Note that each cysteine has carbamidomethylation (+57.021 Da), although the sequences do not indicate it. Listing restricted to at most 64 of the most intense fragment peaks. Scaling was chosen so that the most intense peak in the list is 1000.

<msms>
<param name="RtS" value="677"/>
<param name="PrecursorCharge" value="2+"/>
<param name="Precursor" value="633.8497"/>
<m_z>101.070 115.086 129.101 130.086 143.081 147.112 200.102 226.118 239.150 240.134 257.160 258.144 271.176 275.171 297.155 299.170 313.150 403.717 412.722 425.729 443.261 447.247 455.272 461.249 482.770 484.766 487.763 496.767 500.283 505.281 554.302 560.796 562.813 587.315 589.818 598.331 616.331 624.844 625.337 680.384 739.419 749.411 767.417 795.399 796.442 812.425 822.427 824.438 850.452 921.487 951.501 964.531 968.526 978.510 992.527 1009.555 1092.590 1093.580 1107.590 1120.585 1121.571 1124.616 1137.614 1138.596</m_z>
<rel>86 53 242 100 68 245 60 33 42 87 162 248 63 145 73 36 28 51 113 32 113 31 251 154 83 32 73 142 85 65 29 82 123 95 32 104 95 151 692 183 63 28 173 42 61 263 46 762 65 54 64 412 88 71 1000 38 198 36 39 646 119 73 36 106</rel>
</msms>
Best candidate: AAGVRPQSGPAQK
Probability: 99%
Other candidates: nothing close
Modified residues: none; Molecular formula: C53H91N19O17; Precursor error: +0.6 ppm; Matched intensity: 90%; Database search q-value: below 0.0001; Protein match: Ribosomal protein RPL24 (TGRH88_028180, A0A7J6K9H7); Position in protein: 128-140; Species: Toxoplasma gondii
Peaks accounted for: 992.527 (b11+); 824.438 (b9+); 625.337 (precursor-NH3++); 1120.585 (b12+); 964.531 (a11+); 812.425 (y8+); 455.272 (b5+); 258.144 (y2-NH3+); 147.112 (y1+); 129.101 (y1-H2O+); 1092.590 (a12+); 680.384 (b7+); 767.417 (b8+); 257.160 (y2-H2O+); 461.249 (b10++); 624.844 (precursor-H2O++); 275.171 (y2+); 496.767 (b11++); 562.813 (y11++); 412.722 (b9++); 443.261 (y4+); 598.331 (y12++); 130.086 (y1-NH3+); 587.315 (y6+); 968.526 (y9+); 101.070 (immonium Q); 500.283 (y5+); 560.796 (b12++); 297.155 (internal PAQ); 1124.616 (y11+); 487.763 (b11-H2O++); 143.081 (b2+); 951.501 (y9-NH3+); 271.176 (a4+); 739.419 (a8+); 796.442 (a9+); 200.102 (b3+); 921.487 (b10+); 115.086 (a2+); 403.717 (b9-H2O++); 795.399 (y8-NH3+); 1107.590 (y11-NH3+); 299.170 (b4+); 226.118 (internal PQ); 484.766 (y9++); 589.818 (y12-NH3++); 554.302 (y11-NH3++); 313.150 (internal PQS); 749.411 (b8-H2O+)

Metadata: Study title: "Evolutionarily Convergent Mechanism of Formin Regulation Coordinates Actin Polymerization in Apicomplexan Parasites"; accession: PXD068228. The biological source of the sample is Toxoplasma gondii ME49. Sample conditions: strain: ME49; extract: in-gel tryptic digest. Protease used: trypsin. Tandem mass spectra were obtained on Orbitrap Eclipse.